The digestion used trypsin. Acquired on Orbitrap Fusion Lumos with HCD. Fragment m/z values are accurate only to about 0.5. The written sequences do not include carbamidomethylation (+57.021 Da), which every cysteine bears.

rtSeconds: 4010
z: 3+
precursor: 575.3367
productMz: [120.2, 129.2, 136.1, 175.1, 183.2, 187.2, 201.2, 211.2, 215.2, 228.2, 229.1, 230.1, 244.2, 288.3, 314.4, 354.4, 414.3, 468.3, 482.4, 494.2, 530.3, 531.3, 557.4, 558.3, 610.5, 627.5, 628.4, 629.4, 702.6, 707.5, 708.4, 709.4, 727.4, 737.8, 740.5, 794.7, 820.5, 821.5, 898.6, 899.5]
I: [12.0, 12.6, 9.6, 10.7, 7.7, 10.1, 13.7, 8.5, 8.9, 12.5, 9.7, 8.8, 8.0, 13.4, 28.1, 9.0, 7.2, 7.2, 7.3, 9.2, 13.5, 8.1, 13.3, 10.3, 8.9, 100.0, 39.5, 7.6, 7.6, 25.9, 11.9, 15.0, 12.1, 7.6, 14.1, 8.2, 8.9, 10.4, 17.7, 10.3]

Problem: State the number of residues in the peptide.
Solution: 16 amino acid residues.

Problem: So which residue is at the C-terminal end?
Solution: Arginine [R].

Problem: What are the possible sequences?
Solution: VQTIDLGVGTIPLEIR (very strong, 99%)

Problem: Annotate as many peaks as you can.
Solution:
175.1	y1
211.2	b2-NH3
228.2	b2
288.3	y2
314.4	y5(2+)
530.3	y4
557.4	b5
627.5	y5
628.4	y5 13C
709.4	b7-H2O
727.4	b7
740.5	y6
898.6	y8
899.5	y8 13C

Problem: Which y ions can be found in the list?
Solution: y1, y2, y4, y5, y6 and y8.

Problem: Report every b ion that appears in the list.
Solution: b2, b5 and b7.